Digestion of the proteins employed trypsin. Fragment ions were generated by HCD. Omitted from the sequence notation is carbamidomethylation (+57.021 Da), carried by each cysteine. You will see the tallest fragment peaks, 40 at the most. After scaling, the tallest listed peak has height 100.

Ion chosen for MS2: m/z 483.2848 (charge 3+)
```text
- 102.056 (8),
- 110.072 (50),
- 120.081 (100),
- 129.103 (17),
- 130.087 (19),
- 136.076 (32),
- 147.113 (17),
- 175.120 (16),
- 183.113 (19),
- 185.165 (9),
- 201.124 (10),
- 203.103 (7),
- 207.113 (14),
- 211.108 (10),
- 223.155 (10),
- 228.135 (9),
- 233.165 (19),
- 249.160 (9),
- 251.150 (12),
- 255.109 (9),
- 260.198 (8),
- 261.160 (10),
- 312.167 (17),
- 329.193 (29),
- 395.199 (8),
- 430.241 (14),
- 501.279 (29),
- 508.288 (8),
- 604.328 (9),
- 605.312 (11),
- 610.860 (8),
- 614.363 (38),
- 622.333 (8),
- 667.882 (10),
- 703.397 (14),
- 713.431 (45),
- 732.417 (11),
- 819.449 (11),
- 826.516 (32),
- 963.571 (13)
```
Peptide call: LNGTVHLVIATPGR, very strong, 99%
Modified residues: none; Formula: C64H110N20O18; Precursor error: +1.3 ppm; Bond coverage: 10 of 13; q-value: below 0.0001; Order taken from the database: G3-V5, P12-G13
Ion assignments:
```text
- 102.056 (8) "unknown",
- 110.072 (50) "imm. H",
- 120.081 (100) "unknown",
- 129.103 (17) "unknown",
- 130.087 (19) "unknown",
- 136.076 (32) "unknown",
- 147.113 (17) "unknown",
- 175.120 (16) "y1",
- 183.113 (19) "internal TV-H2O",
- 185.165 (9) "unknown",
- 201.124 (10) "internal TV",
- 203.103 (7) "unknown",
- 207.113 (14) "y4-NH3²⁺",
- 211.108 (10) "b2-NH3",
- 223.155 (10) "internal HL-CO",
- 228.135 (9) "b2",
- 233.165 (19) "unknown",
- 249.160 (9) "unknown",
- 251.150 (12) "internal HL",
- 255.109 (9) "unknown",
- 260.198 (8) "unknown",
- 261.160 (10) "unknown",
- 312.167 (17) "y3-NH3",
- 329.193 (29) "y3",
- 395.199 (8) "unknown",
- 430.241 (14) "y4",
- 501.279 (29) "y5",
- 508.288 (8) "unknown",
- 604.328 (9) "b6-H2O",
- 605.312 (11) "unknown",
- 610.860 (8) "y12²⁺",
- 614.363 (38) "y6",
- 622.333 (8) "b6",
- 667.882 (10) "y13²⁺",
- 703.397 (14) "unknown",
- 713.431 (45) "y7",
- 732.417 (11) "unknown",
- 819.449 (11) "unknown",
- 826.516 (32) "y8",
- 963.571 (13) "y9"
```